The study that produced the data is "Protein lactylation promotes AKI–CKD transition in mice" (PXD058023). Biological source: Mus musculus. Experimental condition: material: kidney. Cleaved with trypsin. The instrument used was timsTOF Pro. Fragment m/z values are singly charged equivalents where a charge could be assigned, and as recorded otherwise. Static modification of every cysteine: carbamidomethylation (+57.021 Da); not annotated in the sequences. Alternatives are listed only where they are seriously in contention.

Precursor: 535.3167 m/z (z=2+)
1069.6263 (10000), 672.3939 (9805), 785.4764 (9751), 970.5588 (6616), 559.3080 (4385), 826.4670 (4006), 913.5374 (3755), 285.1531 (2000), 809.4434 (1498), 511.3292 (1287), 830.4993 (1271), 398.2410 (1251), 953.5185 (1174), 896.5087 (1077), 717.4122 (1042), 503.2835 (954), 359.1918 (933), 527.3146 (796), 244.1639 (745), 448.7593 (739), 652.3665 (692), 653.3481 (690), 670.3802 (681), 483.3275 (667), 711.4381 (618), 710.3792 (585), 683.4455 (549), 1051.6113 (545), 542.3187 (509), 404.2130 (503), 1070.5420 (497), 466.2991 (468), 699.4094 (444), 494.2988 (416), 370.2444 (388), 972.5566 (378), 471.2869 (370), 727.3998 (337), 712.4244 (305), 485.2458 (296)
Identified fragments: 244.1639: y2; 359.1918: y3; 559.3080: y4; 672.3939: y5; 785.4764: y6; 913.5374: y7; 970.5588: y8; 285.1531: b3; 398.2410: b4; 511.3292: b5; 711.4381: b6; 826.4670: b7; 896.5087: y7-NH3; 448.7593: y7-NH3^2; 953.5185: y8-NH3; 494.2988: b5-NH3; 809.4434: b7-NH3; 370.2444: a4; 483.3275: a5; 683.4455: a6; 1069.6263: prec; 542.3187: int LLK(lac)D
Candidate: VGQLLK(lac)DPK [90%]
Calculated monoisotopic mass: 1068.6179 Da | Precursor mass error: +0.9 ppm | Share of listed intensity explained: 85% | Protein's organism: Mus musculus | Neutral mass: 1068.619 Da | Residues the ladder does not order: P8-K9